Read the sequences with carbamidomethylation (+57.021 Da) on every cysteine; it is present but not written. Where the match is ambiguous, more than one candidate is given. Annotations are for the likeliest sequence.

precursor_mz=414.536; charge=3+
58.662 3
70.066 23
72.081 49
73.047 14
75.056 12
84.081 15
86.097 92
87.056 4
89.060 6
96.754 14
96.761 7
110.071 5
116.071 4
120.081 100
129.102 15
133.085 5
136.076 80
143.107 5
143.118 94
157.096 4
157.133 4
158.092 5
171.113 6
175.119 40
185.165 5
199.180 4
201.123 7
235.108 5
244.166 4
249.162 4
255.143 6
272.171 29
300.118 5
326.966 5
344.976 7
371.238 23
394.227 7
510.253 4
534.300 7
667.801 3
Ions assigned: 175.119 y1 +R, 272.171 y2 +P, 371.238 y3 +V, 534.300 y4 +Y, 300.118 b3 +SPD, 158.092 y1-NH3, 255.143 y2-NH3, 157.096 a2, 70.066 immonium P, 72.081 immonium V, 87.056 immonium N, 120.081 immonium F, 136.076 immonium Y
Proposed sequence: SPDFNFYVPR
How sure: 0.99
Could also be: none
Mods: none
Elemental formula: C59H80N14O16
Observed mass: 1240.586 Da
Order taken from the database: S1-D3, F4-F6

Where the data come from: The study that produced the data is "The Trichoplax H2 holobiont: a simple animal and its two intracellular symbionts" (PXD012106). Source species: Trichoplax sp. H2. The digestion used trypsin. Mass spectrometer: Q Exactive. Fragmentation method: HCD.